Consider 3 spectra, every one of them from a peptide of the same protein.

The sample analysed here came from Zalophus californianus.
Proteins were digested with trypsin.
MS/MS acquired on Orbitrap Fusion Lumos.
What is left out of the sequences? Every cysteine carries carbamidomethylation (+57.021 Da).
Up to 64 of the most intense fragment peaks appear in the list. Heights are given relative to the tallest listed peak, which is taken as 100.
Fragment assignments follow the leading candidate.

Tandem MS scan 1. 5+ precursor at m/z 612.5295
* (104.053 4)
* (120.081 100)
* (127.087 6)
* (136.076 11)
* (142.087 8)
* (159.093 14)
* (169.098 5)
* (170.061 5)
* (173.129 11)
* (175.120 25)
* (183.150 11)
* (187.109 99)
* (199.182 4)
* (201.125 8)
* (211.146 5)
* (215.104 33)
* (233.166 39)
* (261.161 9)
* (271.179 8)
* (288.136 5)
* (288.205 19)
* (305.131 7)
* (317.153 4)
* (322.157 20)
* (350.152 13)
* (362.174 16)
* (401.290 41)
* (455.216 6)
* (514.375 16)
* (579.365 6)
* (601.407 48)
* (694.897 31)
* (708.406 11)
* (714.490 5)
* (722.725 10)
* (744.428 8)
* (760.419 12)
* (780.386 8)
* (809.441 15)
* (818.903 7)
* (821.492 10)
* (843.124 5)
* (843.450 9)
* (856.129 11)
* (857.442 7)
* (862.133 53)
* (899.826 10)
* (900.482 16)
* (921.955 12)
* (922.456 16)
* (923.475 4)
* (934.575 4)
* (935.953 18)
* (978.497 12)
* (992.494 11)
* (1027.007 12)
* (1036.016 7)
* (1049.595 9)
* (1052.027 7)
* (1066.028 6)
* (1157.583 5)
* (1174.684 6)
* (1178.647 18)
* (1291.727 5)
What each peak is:
y1 175.120
y2 288.205
y3 401.290
y4 514.375
y5 601.407
y6 714.490
y10 1174.684
y17^3 722.725
y18^3 760.419
y19^3 809.441
y20^3 843.124
y21^3 862.133
y22^3 899.826
b2 215.104
b3 362.174
y2-NH3 271.179
a2 187.109
IS-CO internal 173.129
IS internal 201.125
FL-CO internal 233.166
FL internal 261.161
imm(F) 120.081
imm(Y) 136.076
Peptide call: DVFLGTFLYEYSRRHPEYAISLLLR (99%)

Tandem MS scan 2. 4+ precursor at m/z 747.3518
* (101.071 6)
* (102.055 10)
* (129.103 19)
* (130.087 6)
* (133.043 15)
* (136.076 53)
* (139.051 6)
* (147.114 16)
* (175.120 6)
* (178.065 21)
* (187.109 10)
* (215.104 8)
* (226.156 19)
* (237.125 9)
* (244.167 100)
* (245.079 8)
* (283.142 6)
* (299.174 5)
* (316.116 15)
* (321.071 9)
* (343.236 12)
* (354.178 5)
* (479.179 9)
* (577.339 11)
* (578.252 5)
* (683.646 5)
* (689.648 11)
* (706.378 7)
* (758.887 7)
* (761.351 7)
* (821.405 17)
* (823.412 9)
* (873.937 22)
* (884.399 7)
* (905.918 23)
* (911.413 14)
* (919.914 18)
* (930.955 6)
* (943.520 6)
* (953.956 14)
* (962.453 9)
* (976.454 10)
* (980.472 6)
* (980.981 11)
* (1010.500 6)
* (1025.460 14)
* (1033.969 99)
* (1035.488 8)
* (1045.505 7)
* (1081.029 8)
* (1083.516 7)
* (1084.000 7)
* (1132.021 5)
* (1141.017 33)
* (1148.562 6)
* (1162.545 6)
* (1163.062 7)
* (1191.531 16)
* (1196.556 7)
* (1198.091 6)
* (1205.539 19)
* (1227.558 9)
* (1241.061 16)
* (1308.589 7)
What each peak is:
y1 147.114
y2 244.167
y3 343.236
y5 577.339
y6 706.378
y7 821.405
b2 321.071
b14^2 884.399
b15^2 919.914
b16^2 976.454
b17^2 1033.969
b17^3 689.648
b18^2 1083.516
b19^2 1141.017
b20^2 1205.539
b21^2 1241.061
y1-H2O 129.103
y1-NH3 130.087
y2-H2O 226.156
b17-NH3^2 1025.460
b19-H2O^2 1132.021
a1 133.043
DV-CO internal 187.109
DV internal 215.104
DE internal 245.079
DEA internal 316.116
DEAY internal 479.179
imm(E) 102.055
imm(Y) 136.076
Peptide call: CCTESLVNRRPCFSALDVDEAYVPK (99%)

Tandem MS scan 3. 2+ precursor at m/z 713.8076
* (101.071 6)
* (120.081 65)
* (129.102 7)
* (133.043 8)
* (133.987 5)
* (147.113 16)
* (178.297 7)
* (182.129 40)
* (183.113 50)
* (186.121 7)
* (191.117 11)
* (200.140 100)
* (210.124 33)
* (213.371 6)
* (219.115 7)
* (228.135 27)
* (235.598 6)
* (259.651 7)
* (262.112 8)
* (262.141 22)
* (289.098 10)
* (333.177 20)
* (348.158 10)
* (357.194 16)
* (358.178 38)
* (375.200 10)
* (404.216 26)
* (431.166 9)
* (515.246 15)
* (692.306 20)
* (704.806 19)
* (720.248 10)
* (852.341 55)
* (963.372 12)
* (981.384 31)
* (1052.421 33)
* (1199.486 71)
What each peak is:
y1 147.113
y2 262.141
y3 333.177
y4 404.216
y6 692.306
y7 852.341
y8 981.384
y9 1052.421
y10 1199.486
b2 228.135
b3 375.200
y1-H2O 129.102
y5-NH3 515.246
y8-H2O 963.372
b2-H2O 210.124
b3-H2O 357.194
b3-NH3 358.178
a1 101.071
a2 200.140
prec-H2O^2 704.806
FA-CO internal 191.117
FA internal 219.115
CQ internal 289.098
FAE internal 348.158
imm(F) 120.081
imm(C(cam)) 133.043
Peptide call: QVFAECCQAADK (99%)

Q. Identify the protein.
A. Albumin (ALB, A0A6J2DJK1).

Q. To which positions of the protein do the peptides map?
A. QVFAECCQAADK (187-198), DVFLGTFLYEYSRRHPEYAISLLLR (348-372), CCTESLVNRRPCFSALDVDEAYVPK (500-524).

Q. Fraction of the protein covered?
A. 62 of its 608 residues (10%).